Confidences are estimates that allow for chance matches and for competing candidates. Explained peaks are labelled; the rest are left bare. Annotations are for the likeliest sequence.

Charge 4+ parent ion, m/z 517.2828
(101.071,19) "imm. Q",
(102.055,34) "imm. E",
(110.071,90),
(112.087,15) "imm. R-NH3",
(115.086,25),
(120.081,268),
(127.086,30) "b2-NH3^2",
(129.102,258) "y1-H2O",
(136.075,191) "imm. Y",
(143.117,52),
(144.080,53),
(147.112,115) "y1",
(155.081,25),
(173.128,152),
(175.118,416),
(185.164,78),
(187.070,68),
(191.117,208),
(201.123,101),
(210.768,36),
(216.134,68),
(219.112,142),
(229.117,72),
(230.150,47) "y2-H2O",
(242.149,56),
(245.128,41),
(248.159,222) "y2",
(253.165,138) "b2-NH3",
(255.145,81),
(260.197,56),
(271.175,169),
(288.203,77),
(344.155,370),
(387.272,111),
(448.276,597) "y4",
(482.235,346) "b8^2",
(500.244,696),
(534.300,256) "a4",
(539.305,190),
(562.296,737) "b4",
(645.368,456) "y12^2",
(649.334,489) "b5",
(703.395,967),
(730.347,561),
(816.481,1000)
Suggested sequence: IRYESQDASKLDLVSLTK - 0.90
Modified residues: none
Mass error: -1.7 ppm
Share of listed intensity explained: 39%
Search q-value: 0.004
Protein: Limiting CO2-inducible protein B/C beta carbonyic anhydrase domain-containing protein (PPAR00522_LOCUS7207, A0A7S0YBD0)
Neutral mass: 2065.102 Da
Order not fixed by the main ion series: I1-E4, D7-A8, S9-V14, S15-L16

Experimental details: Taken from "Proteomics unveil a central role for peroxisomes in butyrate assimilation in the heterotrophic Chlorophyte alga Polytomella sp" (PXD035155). Species: Polytomella sp. SAG 198.80. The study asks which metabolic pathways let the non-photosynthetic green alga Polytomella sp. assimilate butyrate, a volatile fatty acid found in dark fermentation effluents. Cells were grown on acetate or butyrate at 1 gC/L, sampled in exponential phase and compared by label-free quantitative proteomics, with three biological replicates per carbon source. Conditions of this sample: strain: SAG 198.80; material: cells; medium: HBP medium with butyrate (1 gC/L); time: exponential growth phase. Cleaved with trypsin. What were the spectra measured on? Q Exactive HF.